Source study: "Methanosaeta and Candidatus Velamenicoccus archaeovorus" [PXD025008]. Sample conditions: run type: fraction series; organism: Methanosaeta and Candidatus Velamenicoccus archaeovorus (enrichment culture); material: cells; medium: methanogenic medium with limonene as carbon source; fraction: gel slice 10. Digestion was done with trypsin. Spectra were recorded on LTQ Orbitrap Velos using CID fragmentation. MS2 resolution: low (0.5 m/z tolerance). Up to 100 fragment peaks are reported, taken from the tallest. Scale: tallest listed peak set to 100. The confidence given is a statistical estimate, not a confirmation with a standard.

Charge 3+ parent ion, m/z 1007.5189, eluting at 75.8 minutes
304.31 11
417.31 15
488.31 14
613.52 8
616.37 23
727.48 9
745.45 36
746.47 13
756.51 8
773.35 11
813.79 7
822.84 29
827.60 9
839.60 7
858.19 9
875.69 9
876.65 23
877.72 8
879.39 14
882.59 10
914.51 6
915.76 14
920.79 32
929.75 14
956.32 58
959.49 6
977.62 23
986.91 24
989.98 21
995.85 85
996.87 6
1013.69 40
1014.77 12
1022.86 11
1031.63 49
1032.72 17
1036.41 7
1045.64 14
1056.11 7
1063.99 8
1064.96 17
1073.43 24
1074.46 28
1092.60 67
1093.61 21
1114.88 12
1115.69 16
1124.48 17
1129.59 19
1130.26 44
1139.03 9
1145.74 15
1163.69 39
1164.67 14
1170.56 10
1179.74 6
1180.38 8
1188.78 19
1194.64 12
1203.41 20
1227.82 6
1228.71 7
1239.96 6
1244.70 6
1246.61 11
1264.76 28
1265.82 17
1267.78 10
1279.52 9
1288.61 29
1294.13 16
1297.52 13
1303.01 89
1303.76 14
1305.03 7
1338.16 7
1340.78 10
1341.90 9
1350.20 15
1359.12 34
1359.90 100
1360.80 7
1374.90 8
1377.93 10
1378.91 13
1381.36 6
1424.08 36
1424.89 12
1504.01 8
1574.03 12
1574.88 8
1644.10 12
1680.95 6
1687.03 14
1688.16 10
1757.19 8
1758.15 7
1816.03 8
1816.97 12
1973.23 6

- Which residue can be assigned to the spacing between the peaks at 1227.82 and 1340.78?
  gap=112.96; residue=leucine or isoleucine (L/I); residue mass=113.08

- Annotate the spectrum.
  y2 304.31; y3 417.31; y4 488.31; y5 616.37; y6 745.45; y7 876.65; y8 977.62; y9 1092.60; y10 1163.69; y11 1264.76; y12 1377.93; y15 1680.95; y18(2+) 995.85; y21(2+) 1124.48; y24(2+) 1297.52; b9 875.69; b11 1031.63; b13 1227.82; b14 1340.78; b16(2+) 773.35; b17 1644.10; b17(2+) 822.84; b18 1757.19; b18(2+) 879.39; b19(2+) 929.75; b21(2+) 1022.86; b22(2+) 1073.43; b23(2+) 1139.03; b24(2+) 1203.41; b26(2+) 1303.01; b27(2+) 1359.12; b28(2+) 1424.08; y6-18 727.48; y8-18 959.49; y10-18 1145.74; y11-18 1246.61; y19-18(2+) 1036.41; y23-18(2+) 1244.70; y26-18(2+) 1381.36; b8-18 756.51; b10-18 914.51; b17-18(2+) 813.79; b19-18(2+) 920.79; b20-18(2+) 956.32; b21-18(2+) or b11-18 1013.69; y6 isotope 746.47; y7 isotope 877.72; b11 isotope 1032.72; y9 isotope 1093.61; y10 isotope 1164.67; y11 isotope 1265.82; b14 isotope 1341.90; b18 isotope 1758.15

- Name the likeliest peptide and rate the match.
  GIASVSMQTGVPVIFGVITADTMEQAIER
Match confidence: 99%

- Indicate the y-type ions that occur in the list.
  y2, y3, y4, y5, y6, y7, y8, y9, y10, y11, y12, y15, y18, y21 and y24.